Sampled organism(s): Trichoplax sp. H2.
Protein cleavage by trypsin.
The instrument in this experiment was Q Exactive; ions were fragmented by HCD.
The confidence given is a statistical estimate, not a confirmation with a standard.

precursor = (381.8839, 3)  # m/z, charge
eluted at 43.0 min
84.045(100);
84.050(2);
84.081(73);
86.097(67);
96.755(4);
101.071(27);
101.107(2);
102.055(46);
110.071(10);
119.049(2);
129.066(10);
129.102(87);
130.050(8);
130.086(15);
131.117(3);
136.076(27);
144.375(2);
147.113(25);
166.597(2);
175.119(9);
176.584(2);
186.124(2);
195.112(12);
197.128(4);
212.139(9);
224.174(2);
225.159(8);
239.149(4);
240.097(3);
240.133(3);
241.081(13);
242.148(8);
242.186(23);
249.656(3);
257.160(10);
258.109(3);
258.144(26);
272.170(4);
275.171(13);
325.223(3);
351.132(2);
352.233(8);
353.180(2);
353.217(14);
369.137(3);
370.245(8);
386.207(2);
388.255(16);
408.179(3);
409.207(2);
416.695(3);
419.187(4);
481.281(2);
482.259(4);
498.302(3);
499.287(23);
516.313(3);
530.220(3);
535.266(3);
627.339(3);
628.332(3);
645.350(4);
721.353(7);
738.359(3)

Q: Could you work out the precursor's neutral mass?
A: The neutral mass is 1142.630 Da, from (m/z − 1.00728) × 3.

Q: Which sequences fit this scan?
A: KLQEEQLQK, 0.99

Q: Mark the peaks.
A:
immonium E-H2O	84.045
y1-H2O+	129.102
immonium K-NH3	84.081
immonium L/I	86.097
immonium E	102.055
immonium Q	101.071
y2-NH3+	258.144
y1+	147.113
b4+	499.287
b2+	242.186
y3+	388.255
y1-NH3+	130.086
b3-NH3+	353.217
y2+	275.171
y2-H2O+	257.160
b2-NH3+	225.159
b3-H2O+	352.233
b3+	370.245
y5+	645.350
b4-NH3+	482.259
y4-H2O+	498.302
y4+	516.313
b5+	628.332
y5-H2O+	627.339
b2-H2O+	224.174
a1+	101.107
b4-H2O+	481.281

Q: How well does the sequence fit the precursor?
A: Against the calculated m/z of 381.8838, the error is +0.3 ppm.

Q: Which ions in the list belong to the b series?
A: b2, b3, b4 and b5.

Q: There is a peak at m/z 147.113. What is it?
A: Peak at m/z 147.113, assigned y1+: the last residue (K), charge 1+.